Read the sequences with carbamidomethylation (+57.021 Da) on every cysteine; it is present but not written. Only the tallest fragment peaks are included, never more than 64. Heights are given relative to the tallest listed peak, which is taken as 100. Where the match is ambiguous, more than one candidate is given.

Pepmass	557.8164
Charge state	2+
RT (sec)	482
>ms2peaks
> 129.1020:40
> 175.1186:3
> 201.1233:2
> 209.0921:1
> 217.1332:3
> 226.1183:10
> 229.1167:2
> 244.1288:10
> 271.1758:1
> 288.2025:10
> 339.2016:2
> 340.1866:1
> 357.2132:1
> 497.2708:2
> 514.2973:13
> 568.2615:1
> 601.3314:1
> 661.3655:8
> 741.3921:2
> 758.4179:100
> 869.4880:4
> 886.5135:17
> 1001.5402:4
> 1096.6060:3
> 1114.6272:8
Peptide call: LDKPFPELR
ID confidence: confident
PTMs: none | Chemical formula: C52H83N13O14 | Calculated mass: 1113.6182 Da | Precursor mass error: +0.0 ppm | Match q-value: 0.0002
Annotation: [(175.1186, "y1 +R"), (288.2025, "y2 +L"), (514.2973, "y4 +PE"), (661.3655, "y5 +F"), (758.4179, "y6 +P"), (886.5135, "y7 +K"), (1001.5402, "y8 +D"), (229.1167, "b2 +LD"), (357.2132, "b3 +K"), (601.3314, "b5 +PF"), (271.1758, "y2-17"), (497.2708, "y4-17"), (741.3921, "y6-17"), (869.4880, "y7-17"), (339.2016, "b3-18"), (340.1866, "b3-17"), (201.1233, "a2"), (1114.6272, "precursor"), (244.1288, "int DK")]

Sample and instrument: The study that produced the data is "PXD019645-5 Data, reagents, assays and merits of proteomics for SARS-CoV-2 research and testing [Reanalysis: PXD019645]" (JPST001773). The enzyme used for digestion was trypsin. Instrument | Orbitrap Fusion Lumos.